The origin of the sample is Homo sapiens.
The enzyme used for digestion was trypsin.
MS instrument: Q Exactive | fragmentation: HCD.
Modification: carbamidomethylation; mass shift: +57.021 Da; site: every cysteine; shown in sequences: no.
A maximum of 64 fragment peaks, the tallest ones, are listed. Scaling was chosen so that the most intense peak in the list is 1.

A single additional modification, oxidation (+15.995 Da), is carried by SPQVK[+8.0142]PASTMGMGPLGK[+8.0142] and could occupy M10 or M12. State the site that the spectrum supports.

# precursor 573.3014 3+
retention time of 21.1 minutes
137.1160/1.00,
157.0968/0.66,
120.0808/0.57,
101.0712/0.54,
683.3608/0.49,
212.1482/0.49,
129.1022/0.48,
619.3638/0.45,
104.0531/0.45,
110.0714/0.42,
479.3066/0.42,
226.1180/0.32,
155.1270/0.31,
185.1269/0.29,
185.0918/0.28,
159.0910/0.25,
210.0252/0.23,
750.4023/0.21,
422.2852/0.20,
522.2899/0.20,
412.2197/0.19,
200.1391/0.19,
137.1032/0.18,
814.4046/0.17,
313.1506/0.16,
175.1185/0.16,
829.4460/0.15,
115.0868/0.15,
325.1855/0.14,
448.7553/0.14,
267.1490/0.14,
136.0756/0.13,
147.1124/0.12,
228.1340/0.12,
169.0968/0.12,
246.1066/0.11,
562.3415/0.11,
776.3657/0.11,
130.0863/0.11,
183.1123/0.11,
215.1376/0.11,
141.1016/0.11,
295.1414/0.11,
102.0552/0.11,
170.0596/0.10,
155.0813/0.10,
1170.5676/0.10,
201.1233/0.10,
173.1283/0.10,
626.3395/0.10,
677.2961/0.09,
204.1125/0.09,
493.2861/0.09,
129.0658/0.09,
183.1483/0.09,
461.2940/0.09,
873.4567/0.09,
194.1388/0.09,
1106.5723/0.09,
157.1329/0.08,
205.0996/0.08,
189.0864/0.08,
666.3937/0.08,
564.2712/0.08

The site is M12, and the peptide is written SPQVK[+8.0142]PASTMGM[+15.9949]GPLGK[+8.0142]. For y6 at 626.3395 and y7 at 683.3608, M12 gives a match and placement on M10 gives none.

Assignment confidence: 0.98
Assigned peaks: y1 = 155.13, y2 = 212.15, y4 = 422.29, y5 = 479.31, y6 = 626.34, y7 = 683.36, y8 = 814.40, y12 = 1170.57, b2 = 185.09, b3 = 313.15, b4 = 412.22, y1-H2O = 137.12, y2-H2O = 194.14, y6-CH4SO = 562.34, y7-CH4SO = 619.36, y8-CH4SO = 750.40, y12-CH4SO = 1106.57, b3-H2O = 295.14, a2 = 157.10, PQV internal = 325.19, PQVK[+8.0142] internal = 461.29, immonium Q = 101.07, immonium M = 104.05